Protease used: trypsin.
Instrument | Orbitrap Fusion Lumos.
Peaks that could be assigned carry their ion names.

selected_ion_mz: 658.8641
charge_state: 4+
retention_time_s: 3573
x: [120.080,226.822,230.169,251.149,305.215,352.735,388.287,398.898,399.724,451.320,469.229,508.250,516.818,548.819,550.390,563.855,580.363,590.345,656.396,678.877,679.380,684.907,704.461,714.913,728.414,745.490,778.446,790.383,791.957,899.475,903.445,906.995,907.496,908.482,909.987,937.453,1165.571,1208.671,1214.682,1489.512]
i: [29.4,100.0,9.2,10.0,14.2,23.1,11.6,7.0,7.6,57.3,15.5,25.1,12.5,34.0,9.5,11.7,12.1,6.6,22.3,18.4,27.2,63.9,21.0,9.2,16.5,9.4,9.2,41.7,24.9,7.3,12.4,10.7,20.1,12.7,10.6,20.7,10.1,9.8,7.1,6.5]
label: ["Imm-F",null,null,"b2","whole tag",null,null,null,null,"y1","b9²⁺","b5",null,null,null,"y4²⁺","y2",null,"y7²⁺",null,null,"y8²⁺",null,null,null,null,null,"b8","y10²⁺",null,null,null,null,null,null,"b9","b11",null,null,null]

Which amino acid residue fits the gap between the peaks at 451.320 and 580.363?
Between the peaks lies a gap of 129.043, matching glutamate (E), for which the residue mass is 129.043.

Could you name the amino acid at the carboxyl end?
Lysine [K].

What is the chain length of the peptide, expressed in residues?
It contains 20 residues.

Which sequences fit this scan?
LHGAEPANFLDVGGGANK(+304.21)EK(+304.21) (99%)

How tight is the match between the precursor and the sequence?
By calculation the m/z is 658.8639, which means an error of +0.3 ppm.

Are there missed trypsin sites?
Missed sites: 1, after K18.

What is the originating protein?
Succinate--CoA ligase [ADP-forming] subunit beta (sucC, Q6MGW1), residues 278 to 297.